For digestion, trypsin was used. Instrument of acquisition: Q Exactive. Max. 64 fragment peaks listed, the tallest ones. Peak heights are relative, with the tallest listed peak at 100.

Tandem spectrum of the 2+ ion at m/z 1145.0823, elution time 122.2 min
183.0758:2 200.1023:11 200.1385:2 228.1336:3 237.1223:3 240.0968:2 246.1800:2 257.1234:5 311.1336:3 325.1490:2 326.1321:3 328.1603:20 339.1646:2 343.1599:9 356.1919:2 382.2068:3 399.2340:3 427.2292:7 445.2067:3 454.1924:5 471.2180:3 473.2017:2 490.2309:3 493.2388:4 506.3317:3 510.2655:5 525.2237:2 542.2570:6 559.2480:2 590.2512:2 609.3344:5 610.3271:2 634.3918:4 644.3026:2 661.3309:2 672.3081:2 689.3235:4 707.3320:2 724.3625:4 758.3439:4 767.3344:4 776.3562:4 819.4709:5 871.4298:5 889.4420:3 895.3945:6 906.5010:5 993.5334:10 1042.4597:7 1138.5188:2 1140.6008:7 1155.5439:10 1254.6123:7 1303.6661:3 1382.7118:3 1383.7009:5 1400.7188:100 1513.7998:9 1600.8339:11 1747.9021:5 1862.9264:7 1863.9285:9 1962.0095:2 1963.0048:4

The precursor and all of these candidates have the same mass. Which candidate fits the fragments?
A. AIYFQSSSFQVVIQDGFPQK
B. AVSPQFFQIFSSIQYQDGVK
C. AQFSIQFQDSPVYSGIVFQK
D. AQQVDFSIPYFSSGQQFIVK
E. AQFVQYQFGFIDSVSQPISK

Candidate D. Matched fragment ions of the b and y series: 0 for A, 1 for B, 2 for C, 21 for D and 1 for E.

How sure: 99%
Peak annotations:
183.0758,b2-NH3
200.1023,b2
200.1385,QV-CO internal
228.1336,QV internal
246.1800,y2
257.1234,QQ internal
311.1336,b3-NH3
328.1603,b3
343.1599,QVD internal
356.1919,QQV internal
399.2340,a4
427.2292,b4
471.2180,QQVD internal
490.2309,QVDF internal
506.3317,y4
525.2237,b5-NH3
542.2570,b5
634.3918,y5
661.3309,a6
689.3235,b6
758.3439,b7-H2O
776.3562,b7
819.4709,y7
871.4298,b8-H2O
889.4420,b8
906.5010,y8
993.5334,y9
1140.6008,y10
1303.6661,y11
1382.7118,y12-H2O
1383.7009,y12-NH3
1400.7188,y12
1513.7998,y13
1600.8339,y14
1747.9021,y15
1862.9264,y16
1863.9285,y16+i
1962.0095,y17
1963.0048,y17+i